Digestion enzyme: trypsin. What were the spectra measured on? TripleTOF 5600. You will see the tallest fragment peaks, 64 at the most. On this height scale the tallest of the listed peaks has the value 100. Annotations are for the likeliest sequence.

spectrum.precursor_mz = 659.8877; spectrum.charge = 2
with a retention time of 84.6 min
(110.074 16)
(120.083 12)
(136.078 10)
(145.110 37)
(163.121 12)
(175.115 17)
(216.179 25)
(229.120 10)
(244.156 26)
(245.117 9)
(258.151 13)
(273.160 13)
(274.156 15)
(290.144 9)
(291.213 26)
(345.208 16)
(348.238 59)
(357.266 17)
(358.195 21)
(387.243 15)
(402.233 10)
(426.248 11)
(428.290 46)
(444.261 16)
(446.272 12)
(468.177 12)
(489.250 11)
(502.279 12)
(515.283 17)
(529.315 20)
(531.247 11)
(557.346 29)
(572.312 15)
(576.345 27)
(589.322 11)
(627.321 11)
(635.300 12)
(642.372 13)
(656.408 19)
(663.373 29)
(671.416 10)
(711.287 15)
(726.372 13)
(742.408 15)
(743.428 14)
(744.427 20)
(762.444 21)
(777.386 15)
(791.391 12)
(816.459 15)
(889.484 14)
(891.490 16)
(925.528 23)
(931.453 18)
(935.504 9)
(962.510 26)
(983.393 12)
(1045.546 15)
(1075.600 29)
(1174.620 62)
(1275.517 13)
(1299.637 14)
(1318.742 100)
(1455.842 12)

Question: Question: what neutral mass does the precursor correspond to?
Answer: With 1.00728 as the proton mass, (m/z − 1.00728) × 2 = 1317.761 Da.

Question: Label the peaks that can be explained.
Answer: 145.110 cleaved tag | 216.179 a1 | 291.213 y1 | 348.238 y2 | 357.266 b2 | 557.346 b4 | 576.345 y4 | 656.408 b5 | 663.373 y5 | 743.428 b6 | 744.427 y6-H2O | 762.444 y6 | 891.490 y7 | 962.510 y8 | 1075.600 y9

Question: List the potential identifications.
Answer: (itraq4)-VLAEVSLDGK(itraq4) (confidence 0.99)